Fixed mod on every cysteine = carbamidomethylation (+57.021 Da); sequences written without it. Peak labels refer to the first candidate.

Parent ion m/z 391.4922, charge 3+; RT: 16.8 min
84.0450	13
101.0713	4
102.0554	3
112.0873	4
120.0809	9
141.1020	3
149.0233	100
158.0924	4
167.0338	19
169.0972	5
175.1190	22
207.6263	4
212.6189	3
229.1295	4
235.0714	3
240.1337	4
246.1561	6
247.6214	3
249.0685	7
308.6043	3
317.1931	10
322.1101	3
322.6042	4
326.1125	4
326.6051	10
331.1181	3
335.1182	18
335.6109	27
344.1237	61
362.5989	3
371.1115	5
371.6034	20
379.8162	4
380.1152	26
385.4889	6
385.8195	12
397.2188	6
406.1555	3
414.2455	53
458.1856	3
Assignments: y1 at 175.1190 | y2 at 246.1561 | y3 at 317.1931 | y4 at 414.2455 | y4++ at 207.6263 | y8++ at 458.1856 | y1-NH3 at 158.0924 | y2-NH3 at 229.1295 | y4-NH3 at 397.2188 | y7-NH3++ at 406.1555 | a1 at 101.0713 | prec-H2O+++ at 385.4889 | prec-NH3+++ at 385.8195 | int(PAA) at 240.1337 | E-H2O immonium at 84.0450 | E immonium at 102.0554 | R-NH3 immonium at 112.0873 | F immonium at 120.0809
Top candidate: QESNFDPAAR, carrying a calcium ion in place of two protons (+37.947 Da) at an undetermined site
Confidence: 0.90
Taxon: Caulobacter vibrioides

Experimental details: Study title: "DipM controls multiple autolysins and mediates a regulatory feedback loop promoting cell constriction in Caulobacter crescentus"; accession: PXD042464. Source organism: Caulobacter vibrioides. Proteolysis was carried out with trypsin. Instrument = Q Exactive Plus; fragmentation = HCD.